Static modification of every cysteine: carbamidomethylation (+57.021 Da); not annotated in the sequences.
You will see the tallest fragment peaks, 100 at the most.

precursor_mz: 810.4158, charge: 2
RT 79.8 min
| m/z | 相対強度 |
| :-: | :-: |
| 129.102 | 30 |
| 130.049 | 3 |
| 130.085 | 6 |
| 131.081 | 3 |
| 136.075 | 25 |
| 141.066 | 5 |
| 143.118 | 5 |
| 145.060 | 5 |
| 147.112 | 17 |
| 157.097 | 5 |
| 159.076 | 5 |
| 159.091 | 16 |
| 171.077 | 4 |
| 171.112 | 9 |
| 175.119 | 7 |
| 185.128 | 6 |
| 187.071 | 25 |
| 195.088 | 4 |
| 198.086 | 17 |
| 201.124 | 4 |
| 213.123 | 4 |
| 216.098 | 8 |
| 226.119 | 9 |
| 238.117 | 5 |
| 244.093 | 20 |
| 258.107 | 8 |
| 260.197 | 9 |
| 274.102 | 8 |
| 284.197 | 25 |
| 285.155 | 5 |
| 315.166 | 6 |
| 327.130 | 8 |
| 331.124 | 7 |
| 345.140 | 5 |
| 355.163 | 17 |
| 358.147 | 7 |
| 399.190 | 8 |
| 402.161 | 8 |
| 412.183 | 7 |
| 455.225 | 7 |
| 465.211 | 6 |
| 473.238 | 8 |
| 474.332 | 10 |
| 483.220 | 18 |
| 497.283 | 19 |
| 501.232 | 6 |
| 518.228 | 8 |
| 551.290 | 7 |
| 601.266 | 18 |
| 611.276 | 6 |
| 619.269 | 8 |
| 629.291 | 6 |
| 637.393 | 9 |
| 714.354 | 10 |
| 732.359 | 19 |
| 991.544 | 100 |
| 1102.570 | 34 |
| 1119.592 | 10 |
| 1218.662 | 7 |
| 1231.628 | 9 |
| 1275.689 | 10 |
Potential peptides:
1) ASGEGVQPQEYTIIK (firm, 99%)
PTMs: none
Calculated monoisotopic mass: 1618.8203 Da
Precursor mass error: -2.0 ppm
Bonds covered: 10 of 14
Measured neutral mass: 1618.817 Da
Order taken from the database: A1-S2, P8-E10, T12-I13
Peak labels:
* 129.102 = y_1-H2O
* 130.085 = y_1-NH3
* 131.081 = a_2
* 136.075 = Y immonium
* 141.066 = b_2-H2O
* 145.060 = int. SG
* 147.112 = y_1
* 157.097 = int. GV
* 159.076 = b_2
* 187.071 = int. GE
* 198.086 = b_3-H2O
* 216.098 = b_3
* 226.119 = int. QP
* 244.093 = int. GEG
* 258.107 = int. QE
* 260.197 = y_2
* 274.102 = int. SGE
* 285.155 = int. GVQ
* 327.130 = b_4-H2O
* 331.124 = int. SGEG
* 345.140 = b_4
* 355.163 = int. PQE
* 402.161 = b_5
* 473.238 = a_6
* 474.332 = y_4
* 483.220 = b_6-H2O
* 501.232 = b_6
* 518.228 = int. PQEY
* 551.290 = y_9-H2O^2+
* 611.276 = b_7-H2O
* 619.269 = int. PQEYT
* 629.291 = b_7
* 637.393 = y_5
* 732.359 = int. PQEYTI
* 991.544 = y_8
* 1102.570 = y_9-NH3
* 1119.592 = y_9
* 1218.662 = y_10
* 1275.689 = y_11

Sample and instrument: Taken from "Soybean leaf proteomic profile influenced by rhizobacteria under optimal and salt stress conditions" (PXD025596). The specimen is from Glycine max. Experimental condition: material: leaf; setting: growth chamber, vermiculite; time: 28 days after planting. enzyme=trypsin. What were the spectra measured on? Q Exactive HF.